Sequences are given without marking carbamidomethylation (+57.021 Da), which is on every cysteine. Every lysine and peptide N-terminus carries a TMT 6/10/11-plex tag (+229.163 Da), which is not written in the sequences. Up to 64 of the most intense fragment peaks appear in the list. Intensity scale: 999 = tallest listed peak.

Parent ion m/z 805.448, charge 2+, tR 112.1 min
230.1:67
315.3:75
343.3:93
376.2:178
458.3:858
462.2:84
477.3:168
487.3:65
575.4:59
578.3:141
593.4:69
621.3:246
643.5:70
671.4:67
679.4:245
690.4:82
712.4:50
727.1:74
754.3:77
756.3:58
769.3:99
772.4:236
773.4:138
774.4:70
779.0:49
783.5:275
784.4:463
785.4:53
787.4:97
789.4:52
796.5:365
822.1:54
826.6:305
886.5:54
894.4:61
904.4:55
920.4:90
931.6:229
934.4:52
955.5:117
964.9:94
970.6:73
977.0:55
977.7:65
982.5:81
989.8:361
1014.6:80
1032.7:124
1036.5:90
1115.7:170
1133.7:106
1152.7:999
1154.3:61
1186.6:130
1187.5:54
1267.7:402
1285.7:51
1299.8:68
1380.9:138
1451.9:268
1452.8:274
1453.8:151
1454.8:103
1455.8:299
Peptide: IDYYFTTTK (very strong, 99%)
Calculated mass: 1608.8805 Da | Explained intensity: 57% | Backbone bonds with an ion: 8 of 8 | Source protein: Haloacid dehalogenase-like hydrolase (PAPYR_8695, A0ABQ8UE70) | Protein positions: 180-188 | Organism: Paratrimastix pyriformis | Neutral mass: 1608.881 Da | Order taken from the database: none
Peak assignments: y7 = 1152.7; b2 = 458.3; b4 = 784.4; y8 = 1267.7; parent-18(2+) = 796.5; y6 = 989.8; y5 = 826.6; b3 = 621.3; y4 = 679.4; b5 = 931.6; y1 = 376.2; b7-18 = 1115.7; y2 = 477.3; y3 = 578.3; b6 = 1032.7; b7 = 1133.7; b1 = 343.3; b6-18 = 1014.6; a1 = 315.3; a3 = 593.4; b4 13C = 785.4

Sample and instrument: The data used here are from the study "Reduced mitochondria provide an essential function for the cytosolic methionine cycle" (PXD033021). Species sampled: Paratrimastix pyriformis. Conditions of this sample: material: cells; tmt channels: differential centrifugation subcellular fractions (LOPIT). Proteins were cut into peptides with trypsin. Acquisition details: instrument Orbitrap Fusion, fragmentation CID. Low-resolution MS/MS; allow 0.5 m/z on fragment masses.